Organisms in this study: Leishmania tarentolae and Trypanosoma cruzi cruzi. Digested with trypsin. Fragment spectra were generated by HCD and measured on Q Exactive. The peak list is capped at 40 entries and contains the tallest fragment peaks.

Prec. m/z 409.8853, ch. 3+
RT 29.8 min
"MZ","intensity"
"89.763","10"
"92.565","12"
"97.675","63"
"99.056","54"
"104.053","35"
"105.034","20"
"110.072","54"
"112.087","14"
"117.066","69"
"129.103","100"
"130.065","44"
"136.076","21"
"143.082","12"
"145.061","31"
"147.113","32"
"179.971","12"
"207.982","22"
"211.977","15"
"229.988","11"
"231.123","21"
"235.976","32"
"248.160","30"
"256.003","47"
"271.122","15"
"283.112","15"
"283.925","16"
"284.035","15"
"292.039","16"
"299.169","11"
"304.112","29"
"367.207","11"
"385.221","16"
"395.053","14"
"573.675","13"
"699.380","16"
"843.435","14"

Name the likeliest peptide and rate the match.
GSMRPWKHTK - near certain

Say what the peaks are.
104.053 (imm(M)), 110.072 (imm(H)), 112.087 (imm(R-NH3)), 117.066 (a2+), 129.103 (y1-H2O+), 145.061 (b2+), 147.113 (y1+), 248.160 (y2+), 367.207 (y3-H2O+), 385.221 (y3+), 843.435 (b7+)

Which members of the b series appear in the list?
b2 and b7.

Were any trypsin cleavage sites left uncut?
The number of missed sites is 1: after K7.

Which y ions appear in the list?
y1, y2 and y3.

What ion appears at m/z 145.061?
m/z: 145.061 | Ion: b2+ | Description: the first 2 residues (GS), charge 1+